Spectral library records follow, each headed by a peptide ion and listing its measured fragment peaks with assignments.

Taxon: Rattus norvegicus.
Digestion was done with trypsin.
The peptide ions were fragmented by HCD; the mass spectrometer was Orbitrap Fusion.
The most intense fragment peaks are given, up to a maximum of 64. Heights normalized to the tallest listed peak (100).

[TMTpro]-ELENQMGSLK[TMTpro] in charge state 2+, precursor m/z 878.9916
173.150 5
173.499 21
173.503 5
175.119 14
179.170 5
230.170 62
232.177 12
233.180 19
244.093 6 internal EN
248.194 5
305.214 46 intact tag
323.225 5
348.257 5
388.288 12
406.262 25 a(1)
434.257 100 b(1)
451.320 88 y(1)
459.746 4
519.346 11 a(2)
547.341 36 b(2)
564.404 25 y(2)
648.389 7 a(3)
651.436 16 y(3)
676.384 30 b(3)
707.427 5
708.457 40 y(4)
762.445 7
790.426 27 b(4)
799.934 8
807.452 8
836.469 8
839.497 16 y(5)
862.450 7
870.486 10 parent-17(2+)
870.980 15 parent-17(2+) M+1
890.491 8 a(5)
918.484 26 b(5)
951.531 4
967.557 6 y(6)
968.559 8
1049.523 11 b(6)
1050.526 19
1081.598 8 y(7)
1082.602 13
1106.546 7 b(7)
1107.549 11
1166.587 5
1176.570 6
1193.579 7 b(8)
1194.581 16
1211.645 7
1289.651 7
1307.664 7
1324.728 4
1453.775 6
1581.830 4
1583.831 5
1584.838 8
1585.846 9
1596.840 14
1597.842 26
1600.850 15
1601.857 19
1602.859 38
Reliability: 0.99

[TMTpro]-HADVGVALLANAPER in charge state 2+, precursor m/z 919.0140
156.077 14
173.501 92
175.119 50 y(1)
230.170 75
232.177 19
233.180 28
305.215 77 intact tag
348.257 14
352.201 32
362.236 32
376.252 17
384.188 33 y(3)-17
388.288 15
404.283 19
406.262 51
414.279 45 a(1)
442.251 25 y(8)(2+)
442.273 73 b(1)
451.320 68
452.283 20
461.304 29
463.310 24
472.252 14 y(4)
478.272 36
491.352 14
513.310 21 b(2)
519.346 41
520.349 44
564.403 16
589.363 24
590.365 37
591.369 50
628.337 67 b(3)
661.439 13
663.445 15
689.434 49
690.437 69
691.439 92
724.447 13
727.405 14 b(4)
776.529 21
784.427 13 b(5)
802.518 17
803.520 42
804.524 100
816.504 13
883.498 13 b(6)
884.501 17
901.555 32
954.533 14 b(7)
955.538 15 b(7) M+1
1110.626 26 y(11)
1111.628 37
1181.652 17
1209.695 24 y(12)
1210.695 89
1325.724 32
1396.763 38
1533.818 17
1676.890 31
1677.890 40
1680.899 25
1681.903 46
1682.906 72
Reliability: 0.99